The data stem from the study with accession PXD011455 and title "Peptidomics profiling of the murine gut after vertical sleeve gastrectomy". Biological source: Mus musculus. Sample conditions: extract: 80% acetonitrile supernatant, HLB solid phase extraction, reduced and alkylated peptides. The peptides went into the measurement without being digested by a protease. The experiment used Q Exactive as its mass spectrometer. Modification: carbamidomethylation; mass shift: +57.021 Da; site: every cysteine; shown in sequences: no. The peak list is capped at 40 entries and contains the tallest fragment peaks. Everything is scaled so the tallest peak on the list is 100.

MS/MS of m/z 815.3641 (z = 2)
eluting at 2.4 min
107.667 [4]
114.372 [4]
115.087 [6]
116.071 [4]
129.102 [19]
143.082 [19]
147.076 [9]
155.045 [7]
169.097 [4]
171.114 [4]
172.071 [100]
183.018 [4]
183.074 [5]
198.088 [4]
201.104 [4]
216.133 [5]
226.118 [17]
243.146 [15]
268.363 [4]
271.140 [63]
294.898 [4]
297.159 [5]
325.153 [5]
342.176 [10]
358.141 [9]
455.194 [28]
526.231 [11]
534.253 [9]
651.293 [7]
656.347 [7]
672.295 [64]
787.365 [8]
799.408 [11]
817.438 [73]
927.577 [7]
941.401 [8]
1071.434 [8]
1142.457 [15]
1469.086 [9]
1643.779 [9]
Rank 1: GNVAGDSKNDPPMEAAG - probable
Modifications: none | Monoisotopic mass: 1628.7100 Da | Cleavages seen: 5 of 16 | Protein match: Elongation factor 1-alpha 1 (Eef1a1, P10126) | Residues: 323-339 | Taxon: Mus musculus | Neutral mass: 1628.714 Da | Residues whose order the peaks leave open: G1-N2, G5-D10, P11-A15, A16-G17
Annotation: 115.087: internal-AA-CO; 143.082: internal-AA; 147.076: y2; 155.045: b2-NH3; 171.114: internal-VA; 172.071: b2; 216.133: internal-SK; 243.146: a3; 271.140: b3; 325.153: b4-NH3; 342.176: b4; 358.141: internal-PME; 455.194: internal-PPME; 526.231: internal-PPMEA; 672.295: y7; 941.401: b10-NH3